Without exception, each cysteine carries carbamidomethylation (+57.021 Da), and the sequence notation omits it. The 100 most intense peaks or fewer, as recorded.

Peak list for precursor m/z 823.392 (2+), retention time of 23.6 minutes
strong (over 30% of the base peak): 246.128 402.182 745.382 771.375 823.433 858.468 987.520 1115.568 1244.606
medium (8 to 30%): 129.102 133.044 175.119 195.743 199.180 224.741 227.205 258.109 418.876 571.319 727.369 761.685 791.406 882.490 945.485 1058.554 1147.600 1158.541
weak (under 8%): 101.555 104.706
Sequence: CLQEGAEISSPAVER (confidence 0.99)
Molecular formula: C67H112N20O26S
Calculated mass: 1644.7777 Da
Bonds covered: 8 of 14
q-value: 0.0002
Protein's organism: Homo sapiens
Observed mass: 1644.769 Da
Identified fragments: y1 175.119 | y5 571.319 | y7 745.382 | y8 858.468 | y9 987.520 | y10 1058.554 | y11 1115.568 | y12 1244.606 | b3 402.182 | y7-H2O 727.369 | a1 133.044 | a2 246.128 | internal QE 258.109

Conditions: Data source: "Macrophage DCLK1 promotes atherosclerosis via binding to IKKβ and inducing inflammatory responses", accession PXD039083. Organism of origin: Homo sapiens. Conditions of this sample: strain: HEK293T; material: cell lysate immunoprecipitate; genotype: Flag-DCLK1 overexpression; extract: co-immunoprecipitation. Enzyme: trypsin. Spectra were acquired by HCD fragmentation; the instrument was Q Exactive Plus.